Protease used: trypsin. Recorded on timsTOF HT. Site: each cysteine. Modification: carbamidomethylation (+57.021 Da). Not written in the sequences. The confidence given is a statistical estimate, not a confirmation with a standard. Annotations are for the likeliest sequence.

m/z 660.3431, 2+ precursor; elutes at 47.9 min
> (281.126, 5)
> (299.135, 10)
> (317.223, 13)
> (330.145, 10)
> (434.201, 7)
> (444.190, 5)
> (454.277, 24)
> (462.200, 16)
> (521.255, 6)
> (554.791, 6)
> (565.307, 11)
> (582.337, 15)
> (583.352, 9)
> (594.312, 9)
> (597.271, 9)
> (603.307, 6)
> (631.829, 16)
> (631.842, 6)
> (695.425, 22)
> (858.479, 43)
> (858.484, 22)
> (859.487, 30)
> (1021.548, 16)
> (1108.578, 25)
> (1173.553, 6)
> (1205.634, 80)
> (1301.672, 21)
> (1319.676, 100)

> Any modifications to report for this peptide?
Nope.

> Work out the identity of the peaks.
  317.223 y3 +GLK
  454.277 y4 +H
  582.337 y5 +Q
  695.425 y6 +I
  858.484 y7 +Y
  1021.548 y8 +Y
  1108.578 y9 +S
  554.791 y9²⁺
  1205.634 y10 +P
  631.829 y11²⁺ +G
  299.135 b4
  462.200 b5 +Y
  565.307 y5-NH3
  594.312 y10-H2O²⁺
  281.126 b4-H2O
  444.190 b5-H2O
  434.201 a5
  1319.676 prec

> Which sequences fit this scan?
1. GGPSYYIQHGLK 99%

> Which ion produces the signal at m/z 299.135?
The signal at m/z 299.135 corresponds to b4, namely the first 4 residues (GGPS), charge 1+.

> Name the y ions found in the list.
y3, y4, y5, y6, y7, y8, y9, y10 and y11.

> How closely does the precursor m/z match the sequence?
Compared with the calculated m/z (660.3408), the error amounts to +3.5 ppm.

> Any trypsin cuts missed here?
Count: 0.